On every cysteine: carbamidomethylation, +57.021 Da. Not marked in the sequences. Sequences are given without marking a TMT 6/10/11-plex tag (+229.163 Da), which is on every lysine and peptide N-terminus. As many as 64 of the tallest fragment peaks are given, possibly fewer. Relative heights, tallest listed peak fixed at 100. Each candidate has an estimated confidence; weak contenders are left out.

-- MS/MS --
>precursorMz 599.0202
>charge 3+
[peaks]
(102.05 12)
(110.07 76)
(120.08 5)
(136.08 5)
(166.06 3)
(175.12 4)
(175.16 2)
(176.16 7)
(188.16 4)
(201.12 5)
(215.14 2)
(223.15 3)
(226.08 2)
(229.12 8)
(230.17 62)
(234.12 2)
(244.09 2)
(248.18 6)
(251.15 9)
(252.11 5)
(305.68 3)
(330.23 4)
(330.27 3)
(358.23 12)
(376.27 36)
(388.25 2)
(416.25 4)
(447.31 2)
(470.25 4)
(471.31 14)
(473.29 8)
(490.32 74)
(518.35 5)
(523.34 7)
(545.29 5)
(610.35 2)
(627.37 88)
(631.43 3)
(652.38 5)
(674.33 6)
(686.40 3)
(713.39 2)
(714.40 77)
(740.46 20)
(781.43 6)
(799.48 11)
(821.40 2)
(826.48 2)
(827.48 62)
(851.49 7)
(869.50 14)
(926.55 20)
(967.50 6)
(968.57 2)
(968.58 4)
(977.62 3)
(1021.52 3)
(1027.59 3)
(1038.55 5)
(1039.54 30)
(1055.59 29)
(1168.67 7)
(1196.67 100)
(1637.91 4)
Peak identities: y1+ at 376.27; y2+ at 490.32; y3+ at 627.37; y4+ at 740.46; y5+ at 869.50; y6+ at 968.57; b1+ at 358.23; b2+ at 471.31; b4+ at 714.40; b5+ at 827.48; b6+ at 926.55; b7+ at 1055.59; b8+ at 1168.67; y2-NH3+ at 473.29; y3-NH3+ at 610.35; y3-NH3++ at 305.68; y5-H2O+ at 851.49; a1+ at 330.23; a4+ at 686.40; a5+ at 799.48; a7+ at 1027.59; VE-CO internal at 201.12; LH-CO internal at 223.15; EN-H2O internal at 226.08; VE internal at 229.12; EN internal at 244.09; LH internal at 251.15; HN internal at 252.11; E immonium at 102.05; H immonium at 110.07; whole tag at 230.17
Assignment: QLENLVELHNK
Match probability: 99%
Modifications: only the fixed ones
Calculated monoisotopic mass: 1794.0405 Da
Precursor error: -1.0 ppm
Explained intensity: 73%
Bonds covered: 9 of 10
Residues whose order the peaks leave open: E3-N4

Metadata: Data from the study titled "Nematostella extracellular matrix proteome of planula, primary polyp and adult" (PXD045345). The origin of the sample is Nematostella vectensis. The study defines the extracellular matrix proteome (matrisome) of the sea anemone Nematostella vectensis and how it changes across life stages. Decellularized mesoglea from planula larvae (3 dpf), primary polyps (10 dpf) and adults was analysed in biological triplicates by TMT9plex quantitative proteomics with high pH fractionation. Recorded for this sample: material: decellularized mesoglea (extracellular matrix). The digesting enzyme was trypsin. The experiment used Q Exactive as its mass spectrometer.